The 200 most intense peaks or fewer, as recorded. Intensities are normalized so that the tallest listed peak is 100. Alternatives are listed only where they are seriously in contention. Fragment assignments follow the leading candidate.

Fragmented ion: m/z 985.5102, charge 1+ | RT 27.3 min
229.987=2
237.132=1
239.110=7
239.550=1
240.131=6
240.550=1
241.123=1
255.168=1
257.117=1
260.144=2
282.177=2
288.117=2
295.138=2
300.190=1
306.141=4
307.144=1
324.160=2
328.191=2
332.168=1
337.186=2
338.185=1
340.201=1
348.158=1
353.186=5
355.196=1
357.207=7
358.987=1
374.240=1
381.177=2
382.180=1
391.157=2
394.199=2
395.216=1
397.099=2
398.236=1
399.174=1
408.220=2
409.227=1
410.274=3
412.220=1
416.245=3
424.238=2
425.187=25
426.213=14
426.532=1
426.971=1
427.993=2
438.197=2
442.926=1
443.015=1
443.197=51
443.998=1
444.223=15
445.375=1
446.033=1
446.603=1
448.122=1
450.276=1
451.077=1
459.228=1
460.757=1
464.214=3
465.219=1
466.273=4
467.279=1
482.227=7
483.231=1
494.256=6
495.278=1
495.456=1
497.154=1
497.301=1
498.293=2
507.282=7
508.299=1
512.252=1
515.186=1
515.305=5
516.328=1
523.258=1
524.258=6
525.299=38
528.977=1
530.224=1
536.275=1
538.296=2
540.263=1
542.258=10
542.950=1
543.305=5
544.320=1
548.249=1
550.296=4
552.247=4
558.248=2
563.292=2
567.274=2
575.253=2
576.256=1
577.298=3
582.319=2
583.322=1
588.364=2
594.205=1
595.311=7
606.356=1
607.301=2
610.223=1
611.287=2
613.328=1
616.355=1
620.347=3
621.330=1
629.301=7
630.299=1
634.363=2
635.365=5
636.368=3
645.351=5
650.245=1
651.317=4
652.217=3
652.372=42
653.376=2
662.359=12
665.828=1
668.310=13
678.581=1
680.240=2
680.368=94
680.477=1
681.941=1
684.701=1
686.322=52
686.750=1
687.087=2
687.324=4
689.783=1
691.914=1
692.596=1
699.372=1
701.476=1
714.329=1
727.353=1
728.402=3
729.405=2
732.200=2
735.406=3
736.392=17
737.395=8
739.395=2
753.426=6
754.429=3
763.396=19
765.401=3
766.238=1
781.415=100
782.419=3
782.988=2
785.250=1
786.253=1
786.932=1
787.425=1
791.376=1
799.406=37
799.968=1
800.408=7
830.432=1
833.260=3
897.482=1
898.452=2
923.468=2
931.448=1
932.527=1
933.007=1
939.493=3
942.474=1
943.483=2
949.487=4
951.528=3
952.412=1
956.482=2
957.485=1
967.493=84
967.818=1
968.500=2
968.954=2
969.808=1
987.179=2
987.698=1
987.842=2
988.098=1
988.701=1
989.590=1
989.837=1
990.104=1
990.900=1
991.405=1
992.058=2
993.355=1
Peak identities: 306.14 y2, 443.20 y3, 542.26 y4, 629.30 y5, 686.32 y6, 799.41 y7, 898.45 y8, 300.19 b3, 357.21 b4, 444.22 b5, 543.31 b6, 680.37 b7, 781.42 b8, 425.19 y3-H2O, 524.26 y4-H2O, 611.29 y5-H2O, 668.31 y6-H2O, 525.30 b6-H2O, 662.36 b7-H2O, 763.40 b8-H2O, 416.25 a5, 515.31 a6, 652.37 a7, 753.43 a8, 967.49 prec-H2O, 237.13 internal-VH, 239.11 internal-HT, 324.16 internal-SVH, 381.18 internal-GSVH, 307.14 y2 isotope, 630.30 y5 isotope, 653.38 a7 isotope, 687.32 y6 isotope, 754.43 a8 isotope, 782.42 b8 isotope, 800.41 y7 isotope, 968.50 prec-H2O isotope
Candidate: SVIGSVHTW (0.99)
Formula: C45H68N12O13
Theoretical neutral mass: 984.5029 Da
Error: +0.0 ppm
Protein: Glypican-1 (GPC1, P35052)
Taxon: Homo sapiens

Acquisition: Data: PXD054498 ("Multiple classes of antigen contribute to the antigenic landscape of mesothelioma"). Sample source (organism): Homo sapiens. Experimental condition: material: pleural effusion cells; clinical group: epithelioid malignant pleural mesothelioma; extract: HLA class I peptides (W6/32 immunoprecipitation). The analysis was done without digesting the sample with a protease. These spectra were measured on Bruker Daltonics timsTOF series.